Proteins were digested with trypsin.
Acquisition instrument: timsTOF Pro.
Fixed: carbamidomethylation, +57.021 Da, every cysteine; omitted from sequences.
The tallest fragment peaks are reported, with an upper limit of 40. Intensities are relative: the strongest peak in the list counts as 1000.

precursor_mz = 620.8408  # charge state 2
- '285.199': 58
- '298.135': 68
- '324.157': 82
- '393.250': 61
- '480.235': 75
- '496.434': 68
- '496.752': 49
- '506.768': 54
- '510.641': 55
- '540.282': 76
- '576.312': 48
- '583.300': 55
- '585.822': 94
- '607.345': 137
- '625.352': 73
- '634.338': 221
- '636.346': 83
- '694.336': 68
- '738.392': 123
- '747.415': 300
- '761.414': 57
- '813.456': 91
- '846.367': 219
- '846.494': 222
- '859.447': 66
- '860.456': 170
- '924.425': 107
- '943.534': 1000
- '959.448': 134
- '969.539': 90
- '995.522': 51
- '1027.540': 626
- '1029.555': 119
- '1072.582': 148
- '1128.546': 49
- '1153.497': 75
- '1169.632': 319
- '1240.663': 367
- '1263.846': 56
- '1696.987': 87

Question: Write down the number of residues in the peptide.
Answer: It contains 12 residues.

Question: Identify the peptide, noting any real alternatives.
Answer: APEPVIVEASTK, probability 99%

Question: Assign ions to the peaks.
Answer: 634.338 [y6], 747.415 [y7 +I], 846.494 [y8 +V], 943.534 [y9 +P], 1072.582 [y10 +E], 1169.632 [y11 +P], 298.135 [b3 +APE], 607.345 [b6 +PVI], 576.312 [y11-H2O^2+], 1240.663 [p]